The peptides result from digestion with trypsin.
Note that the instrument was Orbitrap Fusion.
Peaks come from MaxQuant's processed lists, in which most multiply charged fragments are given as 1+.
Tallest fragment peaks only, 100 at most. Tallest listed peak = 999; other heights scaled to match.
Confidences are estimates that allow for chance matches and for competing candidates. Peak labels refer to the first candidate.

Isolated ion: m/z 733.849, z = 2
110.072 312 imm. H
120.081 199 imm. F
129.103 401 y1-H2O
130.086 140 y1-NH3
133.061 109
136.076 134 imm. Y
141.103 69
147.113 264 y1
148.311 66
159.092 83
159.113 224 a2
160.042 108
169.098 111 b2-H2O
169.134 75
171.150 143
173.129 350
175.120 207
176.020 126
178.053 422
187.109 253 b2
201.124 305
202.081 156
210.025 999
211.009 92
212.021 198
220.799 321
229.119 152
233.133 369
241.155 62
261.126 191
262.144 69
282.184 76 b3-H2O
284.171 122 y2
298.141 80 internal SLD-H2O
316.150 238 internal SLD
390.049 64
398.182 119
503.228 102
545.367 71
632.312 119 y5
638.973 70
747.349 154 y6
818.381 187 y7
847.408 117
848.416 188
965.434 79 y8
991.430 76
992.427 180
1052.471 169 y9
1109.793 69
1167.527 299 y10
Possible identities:
1) VSLDSFADYNAHK: firm, 99%
PTMs: none | Calculated monoisotopic mass: 1465.6838 Da | Share of listed intensity explained: 38% | Bonds covered: 9 of 12 | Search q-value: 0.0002 | Neutral mass: 1465.683 Da | Order not fixed by the main ion series: V1-S2, Y9-A11